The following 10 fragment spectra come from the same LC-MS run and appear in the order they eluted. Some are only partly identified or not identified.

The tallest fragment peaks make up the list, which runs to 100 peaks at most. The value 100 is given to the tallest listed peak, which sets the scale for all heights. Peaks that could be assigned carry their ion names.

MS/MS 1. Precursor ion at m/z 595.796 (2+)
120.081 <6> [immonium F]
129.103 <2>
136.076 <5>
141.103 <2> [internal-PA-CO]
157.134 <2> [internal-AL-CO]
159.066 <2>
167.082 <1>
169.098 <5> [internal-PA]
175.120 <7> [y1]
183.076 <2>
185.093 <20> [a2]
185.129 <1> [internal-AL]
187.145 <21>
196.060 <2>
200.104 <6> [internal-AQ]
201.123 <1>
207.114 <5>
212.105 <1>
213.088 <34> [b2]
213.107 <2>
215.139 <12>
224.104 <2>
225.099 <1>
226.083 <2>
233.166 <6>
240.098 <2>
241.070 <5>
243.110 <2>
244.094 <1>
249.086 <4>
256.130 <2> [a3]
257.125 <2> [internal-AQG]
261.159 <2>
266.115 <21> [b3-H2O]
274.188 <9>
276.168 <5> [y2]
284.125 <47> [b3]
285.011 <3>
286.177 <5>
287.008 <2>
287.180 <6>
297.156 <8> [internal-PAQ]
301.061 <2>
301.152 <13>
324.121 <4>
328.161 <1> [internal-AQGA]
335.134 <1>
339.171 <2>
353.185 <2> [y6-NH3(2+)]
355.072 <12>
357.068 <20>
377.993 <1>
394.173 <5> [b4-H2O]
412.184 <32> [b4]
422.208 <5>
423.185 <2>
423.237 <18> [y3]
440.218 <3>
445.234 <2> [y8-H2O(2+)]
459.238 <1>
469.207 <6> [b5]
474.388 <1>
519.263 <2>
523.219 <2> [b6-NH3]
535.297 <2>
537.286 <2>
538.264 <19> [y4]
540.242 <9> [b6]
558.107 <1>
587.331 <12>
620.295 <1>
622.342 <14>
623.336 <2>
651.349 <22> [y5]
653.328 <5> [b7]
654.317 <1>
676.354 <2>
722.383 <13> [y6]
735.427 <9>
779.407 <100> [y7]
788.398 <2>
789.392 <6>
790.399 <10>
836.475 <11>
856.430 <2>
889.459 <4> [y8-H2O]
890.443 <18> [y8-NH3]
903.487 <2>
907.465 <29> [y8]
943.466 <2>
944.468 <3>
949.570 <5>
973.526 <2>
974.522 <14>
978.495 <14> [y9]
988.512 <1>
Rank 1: DPAQGALDFTR (99%)
Mods: none
Calculated monoisotopic mass: 1189.5728 Da
Matched intensity: 62%
Bonds covered: 9 of 10

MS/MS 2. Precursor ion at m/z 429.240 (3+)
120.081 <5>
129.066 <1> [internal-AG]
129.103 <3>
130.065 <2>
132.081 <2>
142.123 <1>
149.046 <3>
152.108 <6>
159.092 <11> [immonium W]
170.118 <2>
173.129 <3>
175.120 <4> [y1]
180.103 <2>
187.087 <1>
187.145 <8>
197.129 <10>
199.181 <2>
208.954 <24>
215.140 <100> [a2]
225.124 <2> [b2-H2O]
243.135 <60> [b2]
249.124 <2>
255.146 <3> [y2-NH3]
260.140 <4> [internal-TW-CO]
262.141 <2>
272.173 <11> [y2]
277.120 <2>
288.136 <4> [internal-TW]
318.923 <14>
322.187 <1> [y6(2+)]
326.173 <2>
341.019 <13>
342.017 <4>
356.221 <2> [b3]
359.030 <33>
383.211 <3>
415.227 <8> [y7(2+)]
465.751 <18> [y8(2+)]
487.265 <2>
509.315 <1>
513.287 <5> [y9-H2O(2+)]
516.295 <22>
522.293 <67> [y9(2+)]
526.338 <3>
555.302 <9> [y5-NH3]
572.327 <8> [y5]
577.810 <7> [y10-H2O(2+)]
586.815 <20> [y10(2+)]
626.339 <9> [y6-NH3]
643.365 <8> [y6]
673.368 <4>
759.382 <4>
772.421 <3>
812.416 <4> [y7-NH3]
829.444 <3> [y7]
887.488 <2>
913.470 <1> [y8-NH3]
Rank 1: LELTWAGSRPR (99%)
Mods: none
Calculated monoisotopic mass: 1284.6939 Da
Matched intensity: 66%
Bonds covered: 8 of 10

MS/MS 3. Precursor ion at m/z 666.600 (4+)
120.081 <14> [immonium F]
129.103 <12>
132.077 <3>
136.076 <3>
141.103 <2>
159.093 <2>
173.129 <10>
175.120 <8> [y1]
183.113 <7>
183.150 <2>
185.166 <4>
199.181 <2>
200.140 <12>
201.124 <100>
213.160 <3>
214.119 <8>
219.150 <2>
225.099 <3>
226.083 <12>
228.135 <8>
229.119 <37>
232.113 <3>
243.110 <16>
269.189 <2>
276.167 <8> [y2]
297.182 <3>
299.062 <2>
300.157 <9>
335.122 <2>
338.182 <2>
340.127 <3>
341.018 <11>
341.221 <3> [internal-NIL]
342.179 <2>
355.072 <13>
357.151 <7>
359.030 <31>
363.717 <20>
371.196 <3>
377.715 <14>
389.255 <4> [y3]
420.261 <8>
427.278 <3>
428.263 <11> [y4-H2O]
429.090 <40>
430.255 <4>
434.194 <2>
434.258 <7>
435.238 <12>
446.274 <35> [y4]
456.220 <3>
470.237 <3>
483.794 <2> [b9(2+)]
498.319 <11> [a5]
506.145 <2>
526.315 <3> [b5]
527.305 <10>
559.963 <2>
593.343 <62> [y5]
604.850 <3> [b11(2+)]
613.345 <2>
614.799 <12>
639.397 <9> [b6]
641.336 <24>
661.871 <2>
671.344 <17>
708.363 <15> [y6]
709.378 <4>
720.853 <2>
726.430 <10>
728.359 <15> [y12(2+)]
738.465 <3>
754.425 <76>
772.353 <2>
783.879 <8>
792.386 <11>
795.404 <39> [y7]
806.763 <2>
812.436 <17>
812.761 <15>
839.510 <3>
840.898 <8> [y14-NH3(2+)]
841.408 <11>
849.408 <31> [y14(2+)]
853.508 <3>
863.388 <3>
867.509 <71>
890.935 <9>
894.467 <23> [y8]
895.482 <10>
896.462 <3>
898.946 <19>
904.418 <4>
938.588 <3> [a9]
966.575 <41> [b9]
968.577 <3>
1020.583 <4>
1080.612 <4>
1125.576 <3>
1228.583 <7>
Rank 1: LAARNILVN(+0.98)QNLC(+57.02)C(+57.02)KVSDFGLTR (90%); alternatively LAARN(+0.98)ILNVQNLC(+57.02)C(+57.02)KVSDFGLTR (5%)
Mods: deamidation on N9, carbamidomethylation on C13 and carbamidomethylation on C14
Calculated monoisotopic mass: 2662.3683 Da
Matched intensity: 29%
Bonds covered: 12 of 22

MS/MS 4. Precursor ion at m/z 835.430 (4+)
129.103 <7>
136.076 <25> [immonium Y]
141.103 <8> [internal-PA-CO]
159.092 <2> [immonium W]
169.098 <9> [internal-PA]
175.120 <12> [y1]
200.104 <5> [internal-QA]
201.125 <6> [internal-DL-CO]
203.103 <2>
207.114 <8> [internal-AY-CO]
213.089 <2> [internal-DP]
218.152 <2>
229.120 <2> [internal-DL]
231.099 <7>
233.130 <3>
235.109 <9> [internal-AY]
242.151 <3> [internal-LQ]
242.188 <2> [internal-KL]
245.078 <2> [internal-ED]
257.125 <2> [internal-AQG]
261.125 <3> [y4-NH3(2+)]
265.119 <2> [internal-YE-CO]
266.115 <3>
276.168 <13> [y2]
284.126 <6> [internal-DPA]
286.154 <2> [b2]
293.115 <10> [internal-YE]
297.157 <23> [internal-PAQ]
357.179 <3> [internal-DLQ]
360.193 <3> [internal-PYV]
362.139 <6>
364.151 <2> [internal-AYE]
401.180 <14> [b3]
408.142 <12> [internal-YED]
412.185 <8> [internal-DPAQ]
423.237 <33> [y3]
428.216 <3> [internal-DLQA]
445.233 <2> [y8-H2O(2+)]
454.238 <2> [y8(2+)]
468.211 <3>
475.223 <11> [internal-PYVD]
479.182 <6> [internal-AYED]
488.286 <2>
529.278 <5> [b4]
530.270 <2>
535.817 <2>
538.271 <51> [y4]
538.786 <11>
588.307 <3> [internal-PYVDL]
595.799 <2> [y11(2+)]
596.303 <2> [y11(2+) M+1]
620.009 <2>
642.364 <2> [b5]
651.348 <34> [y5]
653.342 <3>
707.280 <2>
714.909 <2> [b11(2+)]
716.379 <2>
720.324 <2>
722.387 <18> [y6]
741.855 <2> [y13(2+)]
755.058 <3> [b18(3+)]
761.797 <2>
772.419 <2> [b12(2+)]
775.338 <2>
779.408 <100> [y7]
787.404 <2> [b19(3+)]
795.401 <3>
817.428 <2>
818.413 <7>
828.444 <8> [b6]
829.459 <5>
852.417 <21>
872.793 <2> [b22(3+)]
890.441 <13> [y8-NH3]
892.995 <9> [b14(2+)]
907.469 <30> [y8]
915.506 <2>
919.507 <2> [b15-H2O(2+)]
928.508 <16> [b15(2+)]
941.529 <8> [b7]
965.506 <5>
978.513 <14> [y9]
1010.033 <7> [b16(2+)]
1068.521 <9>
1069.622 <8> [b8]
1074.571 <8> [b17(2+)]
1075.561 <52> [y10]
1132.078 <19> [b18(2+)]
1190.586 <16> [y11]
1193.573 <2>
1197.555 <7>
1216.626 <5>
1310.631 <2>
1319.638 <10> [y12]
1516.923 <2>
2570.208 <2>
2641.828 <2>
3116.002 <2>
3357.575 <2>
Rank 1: REDKLWLKPYVDLQAYEDPAQGALDFTR picked at isotope +1 (90%)
Mods: none
Calculated monoisotopic mass: 3336.6779 Da
Matched intensity: 83%
Bonds covered: 23 of 27

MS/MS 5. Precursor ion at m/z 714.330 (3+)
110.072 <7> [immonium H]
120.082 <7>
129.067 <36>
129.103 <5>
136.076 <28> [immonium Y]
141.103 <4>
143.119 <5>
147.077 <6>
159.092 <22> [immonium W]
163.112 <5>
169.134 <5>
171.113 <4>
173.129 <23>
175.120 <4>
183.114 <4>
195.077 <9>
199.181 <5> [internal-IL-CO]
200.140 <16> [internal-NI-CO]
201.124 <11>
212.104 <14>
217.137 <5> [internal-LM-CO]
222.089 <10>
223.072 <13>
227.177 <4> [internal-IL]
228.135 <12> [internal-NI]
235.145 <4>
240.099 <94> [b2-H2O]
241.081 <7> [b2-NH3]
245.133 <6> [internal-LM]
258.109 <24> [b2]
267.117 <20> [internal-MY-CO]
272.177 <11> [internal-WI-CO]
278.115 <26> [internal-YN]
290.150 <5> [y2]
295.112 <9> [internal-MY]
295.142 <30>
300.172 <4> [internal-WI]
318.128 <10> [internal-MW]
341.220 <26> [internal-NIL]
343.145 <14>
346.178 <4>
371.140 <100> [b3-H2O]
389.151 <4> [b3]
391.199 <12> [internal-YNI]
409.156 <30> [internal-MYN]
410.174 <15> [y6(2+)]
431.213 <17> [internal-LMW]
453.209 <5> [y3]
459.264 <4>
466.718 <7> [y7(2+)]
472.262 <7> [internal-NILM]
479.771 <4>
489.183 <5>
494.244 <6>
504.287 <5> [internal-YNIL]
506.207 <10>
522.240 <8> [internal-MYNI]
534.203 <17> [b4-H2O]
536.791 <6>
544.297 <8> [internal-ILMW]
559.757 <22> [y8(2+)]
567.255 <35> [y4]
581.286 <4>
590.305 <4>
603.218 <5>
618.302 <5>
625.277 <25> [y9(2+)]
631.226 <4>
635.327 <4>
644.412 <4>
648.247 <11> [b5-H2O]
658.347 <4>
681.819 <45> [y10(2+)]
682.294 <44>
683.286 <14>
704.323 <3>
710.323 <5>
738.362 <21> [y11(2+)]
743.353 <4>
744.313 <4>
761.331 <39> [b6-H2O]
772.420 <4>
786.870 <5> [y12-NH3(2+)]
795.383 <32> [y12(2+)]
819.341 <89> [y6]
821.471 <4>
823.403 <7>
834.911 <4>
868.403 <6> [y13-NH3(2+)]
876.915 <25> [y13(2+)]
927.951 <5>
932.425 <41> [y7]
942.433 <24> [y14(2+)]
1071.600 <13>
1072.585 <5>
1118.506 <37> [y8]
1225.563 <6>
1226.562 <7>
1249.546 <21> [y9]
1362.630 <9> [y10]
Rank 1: EQMYNILMWIHDNYRD (90%)
Mods: none
Calculated monoisotopic mass: 2139.9506 Da
Matched intensity: 72%
Bonds covered: 12 of 15

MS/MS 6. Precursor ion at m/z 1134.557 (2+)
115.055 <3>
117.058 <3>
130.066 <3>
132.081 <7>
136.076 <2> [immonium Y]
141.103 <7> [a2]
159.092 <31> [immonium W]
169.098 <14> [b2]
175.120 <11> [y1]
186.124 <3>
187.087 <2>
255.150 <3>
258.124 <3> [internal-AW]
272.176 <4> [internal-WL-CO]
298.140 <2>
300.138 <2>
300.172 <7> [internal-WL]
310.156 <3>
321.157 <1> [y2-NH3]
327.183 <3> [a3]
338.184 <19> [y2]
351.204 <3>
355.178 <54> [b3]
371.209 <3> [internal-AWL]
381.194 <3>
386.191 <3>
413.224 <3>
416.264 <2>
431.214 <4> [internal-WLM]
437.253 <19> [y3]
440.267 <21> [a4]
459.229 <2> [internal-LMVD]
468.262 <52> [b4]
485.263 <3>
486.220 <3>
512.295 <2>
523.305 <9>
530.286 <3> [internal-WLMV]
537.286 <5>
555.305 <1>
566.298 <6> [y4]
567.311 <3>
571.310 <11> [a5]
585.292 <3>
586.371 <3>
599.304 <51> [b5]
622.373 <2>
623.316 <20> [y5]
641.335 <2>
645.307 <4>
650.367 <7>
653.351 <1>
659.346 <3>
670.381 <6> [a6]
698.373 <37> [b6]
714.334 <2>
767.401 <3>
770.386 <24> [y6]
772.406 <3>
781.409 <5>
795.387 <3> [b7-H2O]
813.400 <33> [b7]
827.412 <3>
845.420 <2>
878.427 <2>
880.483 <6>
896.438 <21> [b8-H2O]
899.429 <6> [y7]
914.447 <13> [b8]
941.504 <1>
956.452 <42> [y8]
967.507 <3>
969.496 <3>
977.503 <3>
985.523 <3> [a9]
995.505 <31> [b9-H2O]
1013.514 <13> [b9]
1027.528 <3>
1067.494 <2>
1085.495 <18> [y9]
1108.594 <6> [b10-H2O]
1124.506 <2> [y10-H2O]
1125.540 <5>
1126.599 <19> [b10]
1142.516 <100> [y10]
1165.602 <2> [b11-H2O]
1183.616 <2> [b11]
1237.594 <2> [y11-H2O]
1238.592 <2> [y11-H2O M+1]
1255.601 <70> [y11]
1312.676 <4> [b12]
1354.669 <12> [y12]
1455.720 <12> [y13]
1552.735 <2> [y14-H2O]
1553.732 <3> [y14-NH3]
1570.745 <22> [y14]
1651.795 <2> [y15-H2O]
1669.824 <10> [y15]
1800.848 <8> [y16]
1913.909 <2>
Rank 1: PAWLMVDTVIGEGEFGEVYR (99%)
Mods: none
Calculated monoisotopic mass: 2267.0933 Da
Matched intensity: 86%
Bonds covered: 18 of 19

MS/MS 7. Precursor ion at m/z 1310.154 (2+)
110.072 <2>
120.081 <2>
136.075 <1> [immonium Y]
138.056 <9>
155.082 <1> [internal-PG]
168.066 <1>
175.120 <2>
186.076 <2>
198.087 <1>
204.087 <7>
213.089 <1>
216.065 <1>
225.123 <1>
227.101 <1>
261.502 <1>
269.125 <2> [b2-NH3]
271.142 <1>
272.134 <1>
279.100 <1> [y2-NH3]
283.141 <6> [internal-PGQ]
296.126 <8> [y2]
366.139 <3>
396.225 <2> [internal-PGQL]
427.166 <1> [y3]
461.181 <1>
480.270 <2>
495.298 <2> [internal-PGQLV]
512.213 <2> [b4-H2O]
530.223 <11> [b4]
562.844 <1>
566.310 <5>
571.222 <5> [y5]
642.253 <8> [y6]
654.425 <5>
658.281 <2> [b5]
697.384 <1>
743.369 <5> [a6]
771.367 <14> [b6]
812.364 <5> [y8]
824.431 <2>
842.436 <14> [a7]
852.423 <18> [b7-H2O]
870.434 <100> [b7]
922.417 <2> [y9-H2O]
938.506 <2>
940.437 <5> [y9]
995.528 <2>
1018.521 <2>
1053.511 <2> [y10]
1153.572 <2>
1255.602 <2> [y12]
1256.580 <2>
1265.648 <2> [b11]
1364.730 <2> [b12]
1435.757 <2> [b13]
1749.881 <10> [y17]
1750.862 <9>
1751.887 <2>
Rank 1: EREDQLVPGQLVAMLQGIASGMNY (99%)
Mods: none
Calculated monoisotopic mass: 2618.2833 Da
Matched intensity: 76%
Bonds covered: 14 of 23

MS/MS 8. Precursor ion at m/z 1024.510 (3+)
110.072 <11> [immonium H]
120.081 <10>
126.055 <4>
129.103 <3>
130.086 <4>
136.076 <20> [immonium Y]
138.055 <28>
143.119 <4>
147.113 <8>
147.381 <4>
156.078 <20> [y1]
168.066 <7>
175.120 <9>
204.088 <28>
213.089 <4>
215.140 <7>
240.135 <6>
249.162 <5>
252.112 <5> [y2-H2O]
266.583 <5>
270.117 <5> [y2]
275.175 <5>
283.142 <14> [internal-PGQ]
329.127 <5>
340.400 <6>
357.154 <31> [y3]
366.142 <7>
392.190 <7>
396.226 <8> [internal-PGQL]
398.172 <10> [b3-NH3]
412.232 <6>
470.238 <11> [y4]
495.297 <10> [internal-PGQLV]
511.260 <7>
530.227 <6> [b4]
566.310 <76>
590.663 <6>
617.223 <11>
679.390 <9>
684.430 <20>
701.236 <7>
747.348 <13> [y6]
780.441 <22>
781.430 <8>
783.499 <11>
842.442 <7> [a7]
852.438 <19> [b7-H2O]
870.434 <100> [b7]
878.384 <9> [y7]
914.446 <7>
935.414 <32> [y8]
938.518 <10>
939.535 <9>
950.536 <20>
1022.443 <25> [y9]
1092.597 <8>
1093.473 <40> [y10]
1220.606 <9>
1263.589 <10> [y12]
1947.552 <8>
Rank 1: EREDQLVPGQLVAMLQGIASGMNYLSNH picked at isotope +1 (85%)
Mods: none
Calculated monoisotopic mass: 3069.5012 Da
Matched intensity: 49%
Bonds covered: 12 of 27

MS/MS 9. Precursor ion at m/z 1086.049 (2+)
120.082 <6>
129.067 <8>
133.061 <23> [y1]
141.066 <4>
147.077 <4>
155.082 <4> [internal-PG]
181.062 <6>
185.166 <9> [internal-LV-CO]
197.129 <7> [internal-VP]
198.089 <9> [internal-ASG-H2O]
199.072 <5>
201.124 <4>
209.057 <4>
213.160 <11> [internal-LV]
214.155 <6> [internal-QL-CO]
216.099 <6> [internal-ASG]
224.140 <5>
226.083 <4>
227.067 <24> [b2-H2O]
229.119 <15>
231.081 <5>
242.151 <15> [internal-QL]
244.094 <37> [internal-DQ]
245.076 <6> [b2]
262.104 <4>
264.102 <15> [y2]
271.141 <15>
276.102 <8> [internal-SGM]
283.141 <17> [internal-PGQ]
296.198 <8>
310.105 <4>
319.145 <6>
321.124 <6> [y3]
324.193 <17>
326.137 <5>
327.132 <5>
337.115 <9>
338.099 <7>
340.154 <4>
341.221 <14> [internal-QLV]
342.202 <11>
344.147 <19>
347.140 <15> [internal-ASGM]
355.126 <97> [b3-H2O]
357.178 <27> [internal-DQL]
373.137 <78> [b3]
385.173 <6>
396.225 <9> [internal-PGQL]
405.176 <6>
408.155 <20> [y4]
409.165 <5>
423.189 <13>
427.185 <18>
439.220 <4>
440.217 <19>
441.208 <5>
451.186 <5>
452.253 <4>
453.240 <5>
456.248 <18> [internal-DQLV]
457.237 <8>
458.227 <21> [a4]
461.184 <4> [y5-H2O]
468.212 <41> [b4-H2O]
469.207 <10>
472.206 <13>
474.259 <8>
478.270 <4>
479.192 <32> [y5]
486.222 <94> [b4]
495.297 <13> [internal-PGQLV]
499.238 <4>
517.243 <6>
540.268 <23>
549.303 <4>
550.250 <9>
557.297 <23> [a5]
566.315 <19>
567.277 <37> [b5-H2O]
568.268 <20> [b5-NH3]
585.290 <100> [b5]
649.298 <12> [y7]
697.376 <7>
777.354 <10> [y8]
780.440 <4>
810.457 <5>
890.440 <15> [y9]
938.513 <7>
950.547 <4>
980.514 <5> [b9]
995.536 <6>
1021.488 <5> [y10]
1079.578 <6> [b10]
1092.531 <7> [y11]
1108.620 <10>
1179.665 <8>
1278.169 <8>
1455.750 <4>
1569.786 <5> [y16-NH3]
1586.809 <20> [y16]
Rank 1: EDQLVPGQLVAMLQGIASGMN (99%)
Mods: none
Calculated monoisotopic mass: 2170.0762 Da
Matched intensity: 68%
Bonds covered: 15 of 20

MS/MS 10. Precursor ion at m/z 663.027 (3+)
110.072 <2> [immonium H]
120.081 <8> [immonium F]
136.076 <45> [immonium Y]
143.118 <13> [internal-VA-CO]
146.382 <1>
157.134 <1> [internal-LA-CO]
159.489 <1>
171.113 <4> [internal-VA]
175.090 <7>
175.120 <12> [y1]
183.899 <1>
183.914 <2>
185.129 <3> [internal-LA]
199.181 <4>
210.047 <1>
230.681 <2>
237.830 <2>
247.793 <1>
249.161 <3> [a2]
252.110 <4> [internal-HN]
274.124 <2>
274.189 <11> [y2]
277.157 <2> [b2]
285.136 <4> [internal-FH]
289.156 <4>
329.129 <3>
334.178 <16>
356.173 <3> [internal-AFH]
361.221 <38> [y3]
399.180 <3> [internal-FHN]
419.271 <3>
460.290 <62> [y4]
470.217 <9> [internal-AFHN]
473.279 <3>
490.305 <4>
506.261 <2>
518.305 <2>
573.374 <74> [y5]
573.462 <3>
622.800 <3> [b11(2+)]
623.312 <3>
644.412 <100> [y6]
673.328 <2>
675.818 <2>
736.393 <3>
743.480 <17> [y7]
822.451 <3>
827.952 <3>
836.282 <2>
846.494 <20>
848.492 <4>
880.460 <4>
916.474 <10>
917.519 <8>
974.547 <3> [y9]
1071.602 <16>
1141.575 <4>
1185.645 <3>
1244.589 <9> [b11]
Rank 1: LYLAFHNPGAC(+57.02)VALVSVR (80%); alternatively LYLAFHNGPAC(+57.02)VALVSVR (15%)

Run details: The biological material was derived from Homo sapiens. Peptide fragmentation: HCD.